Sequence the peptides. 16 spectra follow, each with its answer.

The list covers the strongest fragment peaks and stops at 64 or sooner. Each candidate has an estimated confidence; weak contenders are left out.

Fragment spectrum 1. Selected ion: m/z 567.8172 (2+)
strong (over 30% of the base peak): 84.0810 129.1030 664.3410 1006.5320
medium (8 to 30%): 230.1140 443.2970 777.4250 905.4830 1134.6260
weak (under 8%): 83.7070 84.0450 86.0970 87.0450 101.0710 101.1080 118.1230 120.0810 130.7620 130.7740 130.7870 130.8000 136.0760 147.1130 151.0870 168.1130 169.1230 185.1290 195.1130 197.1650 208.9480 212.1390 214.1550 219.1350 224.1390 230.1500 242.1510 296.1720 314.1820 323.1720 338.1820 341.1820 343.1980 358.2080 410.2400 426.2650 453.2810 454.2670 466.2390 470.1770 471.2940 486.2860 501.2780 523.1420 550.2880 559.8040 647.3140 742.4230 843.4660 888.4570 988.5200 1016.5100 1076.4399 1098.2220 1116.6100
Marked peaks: y2 +RY at 338.1820, y3 +Q at 466.2390, y5 +PT at 664.3410, y6 +I at 777.4250, y7 +Q at 905.4830, y8 +T at 1006.5320, b2 +KT at 230.1500, b3 +Q at 358.2080, b4 +I at 471.2940, y5-NH3 at 647.3140, y7-NH3 at 888.4570, y8-H2O at 988.5200, b2-H2O at 212.1390, b3-NH3 at 341.1820, b4-H2O at 453.2810, b4-NH3 at 454.2670, a1 at 101.1080, a4 at 443.2970, precursor at 1134.6260, int(QI-CO) at 214.1550, int(TQ) at 230.1140, int(QI) at 242.1510, int(TQI) at 343.1980, immonium Q-NH3 at 84.0450, immonium K-NH3 at 84.0810, immonium L/I at 86.0970, immonium Q at 101.0710, immonium Y at 136.0760
Peptide: KTQIPTQRY
How sure: near certain

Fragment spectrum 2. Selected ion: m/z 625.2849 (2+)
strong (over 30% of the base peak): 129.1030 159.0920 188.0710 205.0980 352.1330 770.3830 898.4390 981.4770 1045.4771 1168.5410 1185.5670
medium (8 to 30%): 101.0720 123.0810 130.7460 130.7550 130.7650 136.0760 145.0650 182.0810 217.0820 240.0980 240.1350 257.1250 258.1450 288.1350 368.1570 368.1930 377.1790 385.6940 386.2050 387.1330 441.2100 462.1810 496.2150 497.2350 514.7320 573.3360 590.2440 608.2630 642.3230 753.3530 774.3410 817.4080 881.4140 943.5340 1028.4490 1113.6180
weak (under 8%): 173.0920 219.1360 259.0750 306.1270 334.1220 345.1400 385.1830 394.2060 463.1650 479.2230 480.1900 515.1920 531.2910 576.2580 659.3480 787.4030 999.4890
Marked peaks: y1 +W at 205.0980, y2 +M(ox) at 352.1330, y3 +Q at 480.1900, b2 +KE at 258.1450, b3 +Q at 386.2050, b5 +QQ at 642.3230, b6 +Q at 770.3830, b6²⁺ at 385.6940, b7 +Q at 898.4390, b8 +M(ox) at 1045.4771, y2-CH4SO at 288.1350, y2-H2O at 334.1220, y3-H2O at 462.1810, y3-NH3 at 463.1650, y4-H2O at 590.2440, b2-H2O at 240.1350, b3-H2O at 368.1930, b4-NH3 at 497.2350, b6-NH3 at 753.3530, b6-NH3²⁺ at 377.1790, b7-NH3 at 881.4140, b7-NH3²⁺ at 441.2100, b8-CH4SO at 981.4770, b8-NH3 at 1028.4490, b8-NH3²⁺ at 514.7320, int(QQ) at 257.1250, int(QQQ) at 385.1830, immonium Q at 101.0720, immonium W at 159.0920
Peptide: KEQQQQQM(ox)W
How sure: near certain

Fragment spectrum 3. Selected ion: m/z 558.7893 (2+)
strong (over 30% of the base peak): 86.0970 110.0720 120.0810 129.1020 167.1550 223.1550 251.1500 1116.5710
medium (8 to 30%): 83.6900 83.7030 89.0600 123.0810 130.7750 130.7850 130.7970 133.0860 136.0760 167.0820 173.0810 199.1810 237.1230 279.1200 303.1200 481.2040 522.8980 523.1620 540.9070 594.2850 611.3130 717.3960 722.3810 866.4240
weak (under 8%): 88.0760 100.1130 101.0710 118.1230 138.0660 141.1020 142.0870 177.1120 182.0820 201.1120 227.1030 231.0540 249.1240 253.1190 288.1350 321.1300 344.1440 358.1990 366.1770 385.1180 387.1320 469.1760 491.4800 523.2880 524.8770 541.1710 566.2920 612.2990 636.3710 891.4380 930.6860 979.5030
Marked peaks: y2 +FA at 237.1230, y5 +KGT at 523.2880, y6 +L at 636.3710, y8 +DD at 866.4240, y9 +L at 979.5030, b2 +HL at 251.1500, b3 +D at 366.1770, b4 +D at 481.2040, b5 +L at 594.2850, b6 +K at 722.3810, a2 at 223.1550, a5 at 566.2920, precursor at 1116.5710, int(LDD) at 344.1440, immonium L/I at 86.0970, immonium H at 110.0720, immonium F at 120.0810
Peptide: HLDDLKGTFA
How sure: near certain

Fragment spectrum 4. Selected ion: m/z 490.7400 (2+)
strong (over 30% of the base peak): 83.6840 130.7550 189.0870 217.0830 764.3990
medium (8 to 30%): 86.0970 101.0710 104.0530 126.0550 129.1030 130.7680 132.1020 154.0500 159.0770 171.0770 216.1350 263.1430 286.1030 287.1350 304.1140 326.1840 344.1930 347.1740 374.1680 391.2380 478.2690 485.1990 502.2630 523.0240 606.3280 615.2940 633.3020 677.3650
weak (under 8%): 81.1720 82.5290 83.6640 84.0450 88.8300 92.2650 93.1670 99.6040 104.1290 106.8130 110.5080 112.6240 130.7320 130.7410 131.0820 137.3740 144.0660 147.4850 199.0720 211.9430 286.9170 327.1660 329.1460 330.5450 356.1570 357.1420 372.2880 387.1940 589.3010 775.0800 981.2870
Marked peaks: y1 +L at 132.1020, y2 +M at 263.1430, y3 +K at 391.2380, y4 +S at 478.2690, y5 +Q at 606.3280, y6 +A at 677.3650, y7 +S at 764.3990, b2 +SE at 217.0830, b3 +S at 304.1140, y5-NH3 at 589.3010, b2-H2O at 199.0720, b3-H2O at 286.1030, b4-H2O at 357.1420, b5-H2O at 485.1990, a2 at 189.0870, int(SA-CO) at 131.0820, int(SA) at 159.0770, int(SK) at 216.1350, int(SAQ) at 287.1350, int(QSK-H2O) at 326.1840, int(QSK) at 344.1930, int(SKM) at 347.1740, int(SAQS) at 374.1680, immonium E-H2O at 84.0450, immonium L/I at 86.0970, immonium Q at 101.0710, immonium M at 104.0530
Peptide: SESAQSKML
How sure: near certain

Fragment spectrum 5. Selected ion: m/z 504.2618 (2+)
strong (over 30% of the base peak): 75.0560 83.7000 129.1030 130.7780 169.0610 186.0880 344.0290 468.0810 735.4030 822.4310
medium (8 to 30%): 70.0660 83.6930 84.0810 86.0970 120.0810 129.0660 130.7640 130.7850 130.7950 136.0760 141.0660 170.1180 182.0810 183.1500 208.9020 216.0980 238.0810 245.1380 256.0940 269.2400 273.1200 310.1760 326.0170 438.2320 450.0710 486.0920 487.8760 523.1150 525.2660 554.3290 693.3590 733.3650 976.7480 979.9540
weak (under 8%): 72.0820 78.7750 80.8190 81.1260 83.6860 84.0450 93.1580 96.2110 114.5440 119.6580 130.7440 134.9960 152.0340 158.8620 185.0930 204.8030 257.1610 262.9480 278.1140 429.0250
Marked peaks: y1 +Y at 182.0810, y2 +K at 310.1760, y3 +Q at 438.2320, y4 +S at 525.2660, y6 +PL at 735.4030, y7 +S at 822.4310, b2 +GQ at 186.0880, b3 +S at 273.1200, b2-NH3 at 169.0610, b3-NH3 at 256.0940, int(PLSQK) at 554.3290, immonium P at 70.0660, immonium Q-NH3 at 84.0450, immonium K-NH3 at 84.0810, immonium L/I at 86.0970, immonium Y at 136.0760
Peptide: GQSPLSQKY
How sure: near certain

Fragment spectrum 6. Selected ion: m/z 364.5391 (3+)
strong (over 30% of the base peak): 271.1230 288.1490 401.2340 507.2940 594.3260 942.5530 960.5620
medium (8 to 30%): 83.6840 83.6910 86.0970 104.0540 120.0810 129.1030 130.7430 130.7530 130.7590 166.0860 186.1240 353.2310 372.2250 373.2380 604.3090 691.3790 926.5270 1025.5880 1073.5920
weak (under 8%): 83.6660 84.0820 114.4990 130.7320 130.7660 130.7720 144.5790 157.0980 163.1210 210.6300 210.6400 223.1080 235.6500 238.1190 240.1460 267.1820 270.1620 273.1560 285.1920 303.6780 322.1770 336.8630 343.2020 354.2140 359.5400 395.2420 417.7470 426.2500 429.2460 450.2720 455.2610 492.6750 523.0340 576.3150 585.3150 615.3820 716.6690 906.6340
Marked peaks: y1 +F at 166.0860, y2 +G at 223.1080, y3 +V at 322.1770, y4 +K at 450.2720, y5 +G at 507.2940, y6 +S at 594.3260, y7 +P at 691.3790, y9 +RL at 960.5620, b2 +MR at 288.1490, b2²⁺ at 144.5790, b3 +L at 401.2340, b5 +PS at 585.3150, b9 at 926.5270, y6-H2O at 576.3150, y9-H2O at 942.5530, b2-NH3 at 271.1230, b8-H2O²⁺ at 426.2500, a3 at 373.2380, int(VG-CO) at 129.1030, int(VG) at 157.0980, int(GK) at 186.1240, int(SGK) at 273.1560, int(GKV) at 285.1920, int(SGKV) at 372.2250, immonium K-NH3 at 84.0820, immonium L/I at 86.0970, immonium M at 104.0540, immonium F at 120.0810
Peptide: MRLPSGKVGF
How sure: near certain

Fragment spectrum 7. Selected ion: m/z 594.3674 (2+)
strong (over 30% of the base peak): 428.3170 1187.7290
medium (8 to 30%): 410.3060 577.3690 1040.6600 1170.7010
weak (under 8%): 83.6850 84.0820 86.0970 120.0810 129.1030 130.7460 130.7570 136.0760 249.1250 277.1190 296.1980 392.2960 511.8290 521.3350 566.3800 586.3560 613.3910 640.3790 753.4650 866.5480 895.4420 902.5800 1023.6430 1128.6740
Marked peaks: y7 at 902.5800, b5 at 640.3790, b6 +L at 753.4650, b7 +L at 866.5480, b8²⁺ +R at 511.8290, precursor at 1187.7290, immonium L/I at 86.0970, immonium F at 120.0810
Peptide: REIQILLRF
How sure: very likely

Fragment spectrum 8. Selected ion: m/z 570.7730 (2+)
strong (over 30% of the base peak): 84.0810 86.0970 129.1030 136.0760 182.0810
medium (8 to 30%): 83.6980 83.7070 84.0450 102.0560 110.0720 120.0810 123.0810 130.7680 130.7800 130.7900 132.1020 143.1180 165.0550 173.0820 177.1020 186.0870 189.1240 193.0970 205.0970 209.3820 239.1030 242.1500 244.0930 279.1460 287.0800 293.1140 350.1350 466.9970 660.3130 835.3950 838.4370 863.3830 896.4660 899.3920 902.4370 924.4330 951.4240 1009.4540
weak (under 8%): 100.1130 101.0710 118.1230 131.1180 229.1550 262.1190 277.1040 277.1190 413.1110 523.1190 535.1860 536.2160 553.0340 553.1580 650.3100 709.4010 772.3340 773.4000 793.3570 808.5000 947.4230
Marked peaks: y1 +Y at 182.0810, y2 +G at 239.1030, y7 at 899.3920, b2 +IQ at 242.1500, b5 +M(ox)RD at 660.3130, b6 +L at 773.4000, b7 +E at 902.4370, y3-H2O at 350.1350, y7-CH4SO at 835.3950, b6-CH4SO at 709.4010, b7-CH4SO at 838.4370, immonium E-H2O at 84.0450, immonium L/I at 86.0970, immonium Q at 101.0710, immonium E at 102.0560, immonium Y at 136.0760
Peptide: IQM(ox)RDLEGY
How sure: near certain

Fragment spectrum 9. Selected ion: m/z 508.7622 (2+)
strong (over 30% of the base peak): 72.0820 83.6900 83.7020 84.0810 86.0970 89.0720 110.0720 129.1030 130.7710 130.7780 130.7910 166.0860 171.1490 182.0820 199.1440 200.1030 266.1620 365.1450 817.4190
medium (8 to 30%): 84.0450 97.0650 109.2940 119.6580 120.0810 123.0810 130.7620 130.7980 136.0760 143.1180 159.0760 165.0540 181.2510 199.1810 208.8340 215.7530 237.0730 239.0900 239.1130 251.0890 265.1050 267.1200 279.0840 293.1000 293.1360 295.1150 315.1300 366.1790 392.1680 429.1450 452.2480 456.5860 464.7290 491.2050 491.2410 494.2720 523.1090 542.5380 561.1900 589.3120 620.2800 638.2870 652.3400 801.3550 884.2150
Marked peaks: y1 +F at 166.0860, y4 +KSA at 452.2480, y5 +H at 589.3120, y7 +DL at 817.4190, b2 +AQ at 200.1030, b3 +D at 315.1300, y8-NH3²⁺ at 464.7290, immonium Q-NH3 at 84.0450, immonium K-NH3 at 84.0810, immonium L/I at 86.0970, immonium H at 110.0720, immonium F at 120.0810
Peptide: AQDLHKSAF
How sure: near certain

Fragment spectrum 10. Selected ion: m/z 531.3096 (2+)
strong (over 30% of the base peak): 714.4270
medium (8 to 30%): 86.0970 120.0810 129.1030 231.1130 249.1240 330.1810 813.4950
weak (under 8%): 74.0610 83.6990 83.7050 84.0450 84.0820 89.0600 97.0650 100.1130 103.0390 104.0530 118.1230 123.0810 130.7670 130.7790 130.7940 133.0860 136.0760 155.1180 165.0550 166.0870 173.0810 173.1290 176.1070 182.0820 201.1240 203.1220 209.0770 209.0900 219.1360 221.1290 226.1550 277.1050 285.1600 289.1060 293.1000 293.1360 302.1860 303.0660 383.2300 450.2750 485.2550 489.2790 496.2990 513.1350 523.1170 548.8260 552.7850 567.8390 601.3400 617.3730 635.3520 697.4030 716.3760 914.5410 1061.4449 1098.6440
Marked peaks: y2 +SL at 219.1360, y4 +NR at 489.2790, y5 +K at 617.3730, y6 +P at 714.4270, y7 +V at 813.4950, y8 +T at 914.5410, b2 +FT at 249.1240, y2-H2O at 201.1240, y6-NH3 at 697.4030, b2-H2O at 231.1130, b3-H2O at 330.1810, a2 at 221.1290, int(PK) at 226.1550, int(PKNR) at 496.2990, immonium T at 74.0610, immonium K-NH3 at 84.0820, immonium L/I at 86.0970, immonium F at 120.0810
Peptide: FTVPKNRSL
How sure: near certain

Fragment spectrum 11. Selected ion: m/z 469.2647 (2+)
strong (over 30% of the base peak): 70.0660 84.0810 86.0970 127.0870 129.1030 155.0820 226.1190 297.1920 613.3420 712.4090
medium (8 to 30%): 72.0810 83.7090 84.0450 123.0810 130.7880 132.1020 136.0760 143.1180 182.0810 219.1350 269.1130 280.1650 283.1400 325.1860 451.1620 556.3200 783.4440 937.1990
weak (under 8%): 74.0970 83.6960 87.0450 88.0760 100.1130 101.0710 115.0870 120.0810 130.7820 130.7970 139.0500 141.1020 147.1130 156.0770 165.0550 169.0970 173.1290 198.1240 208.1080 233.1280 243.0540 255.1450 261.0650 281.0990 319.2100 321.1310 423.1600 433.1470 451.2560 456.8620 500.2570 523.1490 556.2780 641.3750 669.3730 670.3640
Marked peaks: y1 +L at 132.1020, y5 at 556.3200, y6 +G at 613.3420, y7 +V at 712.4090, y8 +A at 783.4440, b2 +GP at 155.0820, b3 +A at 226.1190, b4 +V at 325.1860, b3-H2O at 208.1080, a2 at 127.0870, a3 at 198.1240, a4 at 297.1920, int(PA-CO) at 141.1020, int(PA) at 169.0970, immonium P at 70.0660, immonium V at 72.0810, immonium L/I at 86.0970
Peptide: GPAVGPRGNL
How sure: near certain

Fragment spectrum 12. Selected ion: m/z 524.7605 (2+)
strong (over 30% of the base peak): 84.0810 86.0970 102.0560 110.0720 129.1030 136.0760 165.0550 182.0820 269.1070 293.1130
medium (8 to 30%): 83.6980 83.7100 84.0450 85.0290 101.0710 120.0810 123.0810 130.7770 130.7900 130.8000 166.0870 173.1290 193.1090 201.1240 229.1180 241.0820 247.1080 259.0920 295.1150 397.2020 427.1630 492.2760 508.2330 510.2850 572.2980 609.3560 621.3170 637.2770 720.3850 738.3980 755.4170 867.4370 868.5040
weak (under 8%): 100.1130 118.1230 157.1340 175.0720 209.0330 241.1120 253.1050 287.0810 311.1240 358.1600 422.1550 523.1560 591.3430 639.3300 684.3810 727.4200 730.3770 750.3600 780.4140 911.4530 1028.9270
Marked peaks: y1 +Y at 182.0820, y2 +E at 311.1240, y6 at 780.4140, y7 +M at 911.4530, b2 +HM at 269.1070, b3 +K at 397.2020, b4 +I at 510.2850, b5 +V at 609.3560, b6 +E at 738.3980, b7 +E at 867.4370, y2-H2O at 293.1130, y3-H2O at 422.1550, b4-H2O at 492.2760, b5-H2O at 591.3430, b6-H2O at 720.3850, a2 at 241.1120, int(VE-CO) at 201.1240, int(VE) at 229.1180, int(EE-H2O) at 241.0820, int(EE) at 259.0920, int(VEE) at 358.1600, immonium E-H2O at 84.0450, immonium K-NH3 at 84.0810, immonium L/I at 86.0970, immonium E at 102.0560, immonium H at 110.0720, immonium Y at 136.0760
Peptide: HMKIVEEY
How sure: near certain

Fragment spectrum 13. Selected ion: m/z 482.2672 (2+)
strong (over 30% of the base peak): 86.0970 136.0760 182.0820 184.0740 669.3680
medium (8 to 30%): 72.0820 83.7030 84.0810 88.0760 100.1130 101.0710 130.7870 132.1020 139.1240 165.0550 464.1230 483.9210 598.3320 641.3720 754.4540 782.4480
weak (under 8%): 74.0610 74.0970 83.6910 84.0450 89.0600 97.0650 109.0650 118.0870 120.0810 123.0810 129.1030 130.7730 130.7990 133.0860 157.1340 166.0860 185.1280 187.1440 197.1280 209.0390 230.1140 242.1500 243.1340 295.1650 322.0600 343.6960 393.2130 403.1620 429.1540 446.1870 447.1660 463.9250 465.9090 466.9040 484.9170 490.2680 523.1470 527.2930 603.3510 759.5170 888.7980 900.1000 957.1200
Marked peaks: y1 +Y at 182.0820, y2 +L at 295.1650, b5 at 527.2930, b6 +A at 598.3320, b7 +A at 669.3680, b8 +L at 782.4480, a2 at 101.0710, a7 at 641.3720, a8 at 754.4540, int(LA-CO) at 157.1340, int(LA) at 185.1280, int(EL) at 243.1340, immonium E-H2O at 84.0450, immonium L/I at 86.0970, immonium Y at 136.0760
Peptide: GARELAALY
How sure: near certain

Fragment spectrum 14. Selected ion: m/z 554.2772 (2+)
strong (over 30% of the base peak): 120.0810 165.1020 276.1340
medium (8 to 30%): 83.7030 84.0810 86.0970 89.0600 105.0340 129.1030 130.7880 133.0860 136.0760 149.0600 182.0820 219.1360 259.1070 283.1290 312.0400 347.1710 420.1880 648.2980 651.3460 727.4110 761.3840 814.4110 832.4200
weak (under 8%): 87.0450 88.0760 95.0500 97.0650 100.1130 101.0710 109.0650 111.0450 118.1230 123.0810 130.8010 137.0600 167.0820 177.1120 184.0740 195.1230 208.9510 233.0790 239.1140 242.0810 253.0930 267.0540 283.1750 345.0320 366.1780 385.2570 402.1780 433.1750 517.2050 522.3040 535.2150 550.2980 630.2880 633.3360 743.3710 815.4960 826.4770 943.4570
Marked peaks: y1 +Y at 182.0820, y2 +T at 283.1290, y3 +H at 420.1880, y4 +D at 535.2150, y5 +L at 648.2980, y6 +I at 761.3840, y7 +A at 832.4200, b2 +FQ at 276.1340, b3 +A at 347.1710, y3-H2O at 402.1780, y4-H2O at 517.2050, y5-H2O at 630.2880, y6-H2O at 743.3710, y7-H2O at 814.4110, y8-NH3 at 943.4570, b2-NH3 at 259.1070, int(HT) at 239.1140, int(DH) at 253.0930, int(LDH) at 366.1780, immonium L/I at 86.0970, immonium Q at 101.0710, immonium F at 120.0810, immonium Y at 136.0760
Peptide: FQAILDHTY
How sure: near certain

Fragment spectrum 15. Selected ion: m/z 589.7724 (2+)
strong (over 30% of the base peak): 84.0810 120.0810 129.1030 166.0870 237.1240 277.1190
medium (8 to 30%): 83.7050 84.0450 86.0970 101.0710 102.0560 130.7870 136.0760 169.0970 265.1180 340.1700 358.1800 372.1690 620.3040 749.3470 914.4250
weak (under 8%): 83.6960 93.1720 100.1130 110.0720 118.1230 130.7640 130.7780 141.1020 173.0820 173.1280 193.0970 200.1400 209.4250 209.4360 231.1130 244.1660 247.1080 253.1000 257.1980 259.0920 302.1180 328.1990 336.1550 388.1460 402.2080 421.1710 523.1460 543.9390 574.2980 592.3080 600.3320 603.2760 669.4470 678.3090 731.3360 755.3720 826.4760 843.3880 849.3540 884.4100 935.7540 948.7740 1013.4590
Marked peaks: y1 +F at 166.0870, y6 at 843.3880, y7 +A at 914.4250, b2 +TY at 265.1180, b3 +A at 336.1550, b5 +KQ at 592.3080, b6 +Y at 755.3720, b7 +E at 884.4100, b8 +E at 1013.4590, y2-H2O at 277.1190, b2-H2O at 247.1080, b5-H2O at 574.2980, a2 at 237.1240, int(AK) at 200.1400, int(EE) at 259.0920, int(AKQ) at 328.1990, int(QYE) at 421.1710, immonium E-H2O at 84.0450, immonium K-NH3 at 84.0810, immonium Q at 101.0710, immonium E at 102.0560, immonium F at 120.0810, immonium Y at 136.0760
Peptide: TYAKQYEEF
How sure: near certain

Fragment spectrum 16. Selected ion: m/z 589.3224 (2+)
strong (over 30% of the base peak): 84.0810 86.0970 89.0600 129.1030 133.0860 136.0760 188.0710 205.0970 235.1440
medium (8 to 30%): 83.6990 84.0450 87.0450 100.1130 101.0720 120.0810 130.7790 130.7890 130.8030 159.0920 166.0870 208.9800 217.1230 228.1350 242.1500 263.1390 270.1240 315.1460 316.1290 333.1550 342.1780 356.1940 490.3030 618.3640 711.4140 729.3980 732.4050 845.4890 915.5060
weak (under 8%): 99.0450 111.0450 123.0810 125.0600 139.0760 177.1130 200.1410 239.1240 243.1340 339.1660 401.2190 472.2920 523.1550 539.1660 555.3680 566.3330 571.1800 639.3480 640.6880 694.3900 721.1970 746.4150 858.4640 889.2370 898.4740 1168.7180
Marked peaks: y1 +W at 205.0970, y2 +Q at 333.1550, y7 at 915.5060, b2 +VY at 263.1390, b4 +KV at 490.3030, b5 +Q at 618.3640, b6 +N at 732.4050, b7 +L at 845.4890, y2-H2O at 315.1460, y2-NH3 at 316.1290, y7-NH3 at 898.4740, b4-H2O at 472.2920, a2 at 235.1440, int(VQN) at 342.1780, int(QNL) at 356.1940, immonium Q-NH3 at 84.0450, immonium K-NH3 at 84.0810, immonium L/I at 86.0970, immonium Q at 101.0720, immonium Y at 136.0760, immonium W at 159.0920
Peptide: VYKVQNLQW
How sure: near certain

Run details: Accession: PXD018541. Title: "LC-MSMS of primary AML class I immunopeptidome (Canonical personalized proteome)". Organism(s): Homo sapiens. The study sought tumor-specific antigens for an anti-leukemia vaccine by deep profiling of MHC class I-presented peptides from primary acute myeloid leukemia samples of 19 patients. Immunopeptidomes were searched against personalized canonical proteomes derived from each patient's RNA sequencing. One patient sample was expanded as a xenograft tumor in immunodeficient mice. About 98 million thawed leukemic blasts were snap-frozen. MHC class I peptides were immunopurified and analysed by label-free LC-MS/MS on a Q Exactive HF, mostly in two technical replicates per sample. No protease was added before measurement. Spectra were acquired on Q Exactive HF.